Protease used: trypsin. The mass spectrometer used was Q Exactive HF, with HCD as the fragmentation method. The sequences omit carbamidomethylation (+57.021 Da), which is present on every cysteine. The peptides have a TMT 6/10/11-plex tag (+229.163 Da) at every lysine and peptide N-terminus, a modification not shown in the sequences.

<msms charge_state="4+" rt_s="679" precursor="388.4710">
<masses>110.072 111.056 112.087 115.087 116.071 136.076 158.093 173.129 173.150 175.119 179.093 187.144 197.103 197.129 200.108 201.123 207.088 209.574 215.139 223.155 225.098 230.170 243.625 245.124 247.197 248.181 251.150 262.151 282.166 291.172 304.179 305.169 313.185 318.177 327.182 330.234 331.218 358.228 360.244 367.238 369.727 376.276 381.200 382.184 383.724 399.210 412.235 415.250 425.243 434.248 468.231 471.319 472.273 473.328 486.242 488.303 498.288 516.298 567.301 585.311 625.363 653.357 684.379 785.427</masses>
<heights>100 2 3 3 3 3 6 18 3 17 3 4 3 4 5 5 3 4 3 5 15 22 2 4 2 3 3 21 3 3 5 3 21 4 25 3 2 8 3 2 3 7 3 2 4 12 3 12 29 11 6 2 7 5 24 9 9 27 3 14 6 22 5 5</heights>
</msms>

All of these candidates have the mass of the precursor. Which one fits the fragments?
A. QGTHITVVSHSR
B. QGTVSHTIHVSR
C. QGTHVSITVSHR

QGTHITVVSHSR (A). Matched b and y fragment ions: 16 for A, 7 for B and 9 for C.

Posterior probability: 99%
Ions assigned: 110.072 H immonium | 112.087 R-17 immonium | 158.093 y1-17 | 173.129 internal TV-28 | 175.119 y1 | 187.144 internal IT-28 | 197.103 internal SH-28 | 197.129 internal IT-18 | 200.108 y3^2 | 201.123 internal TV | 207.088 internal SH-18 | 215.139 internal IT | 223.155 internal HI-28 | 225.098 internal SH | 230.170 cleaved tag | 243.625 y4^2 | 245.124 y2-17 | 251.150 internal HI | 262.151 y2 | 318.177 b4-18^2 | 327.182 b4^2 | 330.234 a1 | 358.228 b1 | 381.200 y3-18 | 382.184 y3-17 | 383.724 b5^2 | 399.210 y3 | 415.250 b2 | 425.243 b6-18^2 | 434.248 b6^2 | 468.231 y4-18 | 486.242 y4 | 488.303 a3 | 498.288 b3-18 | 516.298 b3 | 567.301 y5-18 | 585.311 y5 | 625.363 a4 | 653.357 b4 | 684.379 y6 | 785.427 y7